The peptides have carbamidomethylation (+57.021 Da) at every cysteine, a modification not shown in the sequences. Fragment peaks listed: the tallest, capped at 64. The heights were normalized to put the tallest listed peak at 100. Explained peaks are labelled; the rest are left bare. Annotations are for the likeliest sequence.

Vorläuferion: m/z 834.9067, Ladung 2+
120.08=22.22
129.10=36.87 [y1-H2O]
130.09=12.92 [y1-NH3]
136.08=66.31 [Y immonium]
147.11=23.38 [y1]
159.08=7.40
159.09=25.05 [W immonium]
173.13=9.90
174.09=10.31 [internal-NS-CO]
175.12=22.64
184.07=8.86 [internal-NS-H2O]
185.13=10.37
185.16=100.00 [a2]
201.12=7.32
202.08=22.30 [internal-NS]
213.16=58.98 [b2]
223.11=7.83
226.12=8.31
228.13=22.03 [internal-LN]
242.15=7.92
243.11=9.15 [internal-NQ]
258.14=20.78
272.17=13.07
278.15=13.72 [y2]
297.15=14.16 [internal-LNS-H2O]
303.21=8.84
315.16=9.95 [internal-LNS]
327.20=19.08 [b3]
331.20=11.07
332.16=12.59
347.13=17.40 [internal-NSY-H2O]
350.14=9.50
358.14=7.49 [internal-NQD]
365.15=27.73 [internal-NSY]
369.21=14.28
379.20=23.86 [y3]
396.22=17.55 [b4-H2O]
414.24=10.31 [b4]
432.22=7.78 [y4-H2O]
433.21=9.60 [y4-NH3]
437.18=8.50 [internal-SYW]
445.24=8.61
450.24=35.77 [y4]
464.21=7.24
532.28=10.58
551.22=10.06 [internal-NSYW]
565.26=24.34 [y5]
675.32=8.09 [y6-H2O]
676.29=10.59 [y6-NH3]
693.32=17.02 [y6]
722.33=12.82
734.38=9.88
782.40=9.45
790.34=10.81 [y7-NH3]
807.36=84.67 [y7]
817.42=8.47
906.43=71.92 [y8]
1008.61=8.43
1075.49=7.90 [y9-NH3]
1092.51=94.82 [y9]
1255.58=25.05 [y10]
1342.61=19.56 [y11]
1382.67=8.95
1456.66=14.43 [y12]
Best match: VLNSYWVNQDATMK (confidence 99%)
Modifications: none | Mass error: +0.7 ppm | Intensity explained: 79% | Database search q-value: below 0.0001 | Taxon: Phaeodactylum tricornutum | Observed mass: 1667.799 Da | Residues the ladder does not order: V1-L2

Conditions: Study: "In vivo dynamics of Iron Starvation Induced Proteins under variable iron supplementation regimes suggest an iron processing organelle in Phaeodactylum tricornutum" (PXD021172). The biological source of the sample is Phaeodactylum tricornutum. Sample details: material: cells. Peptides were generated by digestion with trypsin. Spectra were acquired on Q Exactive Plus.